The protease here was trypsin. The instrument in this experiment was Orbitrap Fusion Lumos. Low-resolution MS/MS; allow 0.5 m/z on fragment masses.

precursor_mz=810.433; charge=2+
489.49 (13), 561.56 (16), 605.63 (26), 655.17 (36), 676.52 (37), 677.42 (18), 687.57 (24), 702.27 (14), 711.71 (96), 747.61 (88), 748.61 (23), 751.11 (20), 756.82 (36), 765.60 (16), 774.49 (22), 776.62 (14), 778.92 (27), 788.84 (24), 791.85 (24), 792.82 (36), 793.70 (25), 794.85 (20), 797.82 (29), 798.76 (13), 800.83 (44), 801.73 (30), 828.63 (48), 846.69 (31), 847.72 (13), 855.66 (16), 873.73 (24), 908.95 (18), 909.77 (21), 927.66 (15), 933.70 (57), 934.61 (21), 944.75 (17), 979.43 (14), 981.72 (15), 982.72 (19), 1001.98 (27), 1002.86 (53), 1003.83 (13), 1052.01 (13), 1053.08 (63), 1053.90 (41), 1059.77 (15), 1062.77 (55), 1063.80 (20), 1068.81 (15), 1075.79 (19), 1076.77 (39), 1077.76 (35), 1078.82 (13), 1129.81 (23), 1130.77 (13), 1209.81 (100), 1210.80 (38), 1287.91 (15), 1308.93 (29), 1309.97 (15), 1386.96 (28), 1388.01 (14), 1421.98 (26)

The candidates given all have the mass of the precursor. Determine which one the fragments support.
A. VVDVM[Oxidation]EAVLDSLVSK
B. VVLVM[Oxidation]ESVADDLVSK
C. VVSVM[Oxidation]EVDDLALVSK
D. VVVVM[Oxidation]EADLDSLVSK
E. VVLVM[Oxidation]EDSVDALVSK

Answer: B
Matched ions (b and y): 4 for A, 19 for B, 4 for C, 5 for D and 11 for E.

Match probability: 0.99
Assigned peaks:
* 561.56 = y5
* 605.63 = y11²⁺
* 655.17 = y12²⁺
* 676.52 = y6
* 677.42 = y6 13C
* 687.57 = b6
* 711.71 = y13²⁺
* 747.61 = y7
* 748.61 = y7 13C
* 774.49 = b7
* 846.69 = y8
* 847.72 = y8 13C
* 855.66 = b8-H2O
* 873.73 = b8
* 933.70 = y9
* 934.61 = y9 13C
* 944.75 = b9
* 1059.77 = b10
* 1062.77 = y10
* 1063.80 = y10 13C
* 1209.81 = y11
* 1210.80 = y11 13C
* 1287.91 = b12
* 1308.93 = y12
* 1309.97 = y12 13C
* 1386.96 = b13
* 1388.01 = b13 13C
* 1421.98 = y13